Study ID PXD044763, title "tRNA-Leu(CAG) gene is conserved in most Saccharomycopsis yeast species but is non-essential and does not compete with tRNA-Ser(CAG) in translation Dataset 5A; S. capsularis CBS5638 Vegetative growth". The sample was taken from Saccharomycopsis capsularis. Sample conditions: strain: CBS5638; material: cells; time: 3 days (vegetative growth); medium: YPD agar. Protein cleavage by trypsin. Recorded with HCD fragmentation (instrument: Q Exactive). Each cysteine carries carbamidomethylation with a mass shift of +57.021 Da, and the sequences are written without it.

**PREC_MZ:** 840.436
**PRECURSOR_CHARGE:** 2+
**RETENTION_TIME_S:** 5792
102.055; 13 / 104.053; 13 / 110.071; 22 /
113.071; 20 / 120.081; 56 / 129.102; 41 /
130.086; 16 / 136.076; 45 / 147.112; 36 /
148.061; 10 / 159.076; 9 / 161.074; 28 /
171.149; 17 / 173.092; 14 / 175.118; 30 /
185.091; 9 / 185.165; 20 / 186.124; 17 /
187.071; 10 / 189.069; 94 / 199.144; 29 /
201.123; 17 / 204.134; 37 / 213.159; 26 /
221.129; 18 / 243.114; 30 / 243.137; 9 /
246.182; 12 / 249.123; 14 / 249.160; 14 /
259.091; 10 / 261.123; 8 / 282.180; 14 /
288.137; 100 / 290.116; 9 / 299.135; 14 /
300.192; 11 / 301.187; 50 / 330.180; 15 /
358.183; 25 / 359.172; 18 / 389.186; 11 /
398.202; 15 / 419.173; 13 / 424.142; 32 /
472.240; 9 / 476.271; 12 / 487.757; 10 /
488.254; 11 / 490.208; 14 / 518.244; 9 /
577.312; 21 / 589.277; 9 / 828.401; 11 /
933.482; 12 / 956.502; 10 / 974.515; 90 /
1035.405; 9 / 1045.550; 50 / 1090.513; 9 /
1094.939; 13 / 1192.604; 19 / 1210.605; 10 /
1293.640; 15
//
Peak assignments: 147.112 -> y1 +K, 246.182 -> y2 +V, 476.271 -> y4 +TE, 577.312 -> y5 +T, 974.515 -> y9, 487.757 -> y9 2+, 1045.550 -> y10 +A, 1192.604 -> y11 +F, 189.069 -> b2 +GM, 288.137 -> b3 +V, 488.254 -> b5 +VT, 129.102 -> y1-H2O, 130.086 -> y1-NH3, 956.502 -> y9-H2O, 161.074 -> a2, 171.149 -> internal VV-CO, 185.091 -> internal PS, 199.144 -> internal VV, 201.123 -> internal VT, 221.129 -> internal TF-CO, 249.123 -> internal TF, 282.180 -> internal VVT-H2O, 299.135 -> internal PSN, 300.192 -> internal VVT, 398.202 -> internal PSNV, 102.055 -> immonium E, 104.053 -> immonium M, 120.081 -> immonium F
Peptide: GMVVTFAPSNVTTEVK (prob. 99%)
Modifications: none | Formula: C74H122N18O24S | Theoretical neutral mass: 1678.8600 Da | Explained intensity: 56% | Cleavages seen: 9 of 15 | Measured neutral mass: 1678.857 Da | Peptide ends: one end was not made by the enzyme